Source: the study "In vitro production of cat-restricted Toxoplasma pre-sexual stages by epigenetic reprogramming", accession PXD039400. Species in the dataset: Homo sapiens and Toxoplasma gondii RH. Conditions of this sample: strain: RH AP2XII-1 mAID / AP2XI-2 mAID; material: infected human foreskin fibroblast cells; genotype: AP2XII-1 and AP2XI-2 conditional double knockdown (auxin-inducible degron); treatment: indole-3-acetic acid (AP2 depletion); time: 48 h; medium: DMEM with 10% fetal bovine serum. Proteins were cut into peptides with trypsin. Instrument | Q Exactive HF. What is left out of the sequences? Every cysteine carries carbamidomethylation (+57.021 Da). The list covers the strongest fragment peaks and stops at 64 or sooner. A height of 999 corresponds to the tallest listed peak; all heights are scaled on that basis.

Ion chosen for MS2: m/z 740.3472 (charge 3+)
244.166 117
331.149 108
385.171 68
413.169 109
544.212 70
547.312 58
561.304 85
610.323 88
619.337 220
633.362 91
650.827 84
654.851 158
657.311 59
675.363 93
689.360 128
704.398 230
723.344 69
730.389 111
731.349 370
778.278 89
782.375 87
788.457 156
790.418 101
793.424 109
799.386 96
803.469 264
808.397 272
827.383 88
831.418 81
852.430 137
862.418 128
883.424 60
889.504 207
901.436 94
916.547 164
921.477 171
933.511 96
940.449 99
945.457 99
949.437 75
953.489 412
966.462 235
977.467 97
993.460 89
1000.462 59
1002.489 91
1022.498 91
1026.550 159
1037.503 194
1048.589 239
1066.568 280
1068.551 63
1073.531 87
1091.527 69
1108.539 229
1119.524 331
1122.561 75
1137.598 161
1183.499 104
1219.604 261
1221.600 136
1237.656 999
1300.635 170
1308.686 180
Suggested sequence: NTDSWCFAPNHTLQGETLK - 99%
PTMs: only the fixed ones
Formula: C96H143N27O32S
Mass error: +3.8 ppm
Neutral mass: 2218.020 Da
Fragment ions:
m/z 547.312: y5
m/z 675.363: y6 +Q
m/z 788.457: y7 +L
m/z 889.504: y8 +T
m/z 1026.550: y9 +H
m/z 1237.656: y11 +PN
m/z 619.337: y11(2+)
m/z 1308.686: y12 +A
m/z 654.851: y12(2+)
m/z 808.397: y14(2+) +CF
m/z 901.436: y15(2+) +W
m/z 610.323: y11-18(2+)
m/z 799.386: y14-18(2+)
m/z 993.460: y17-18(2+)
Likely interfering peptide: QSDVMIVAGTLTNK (2+), giving y6 633.362, y7 704.398, y8 803.469, y9 916.547, b10 1002.489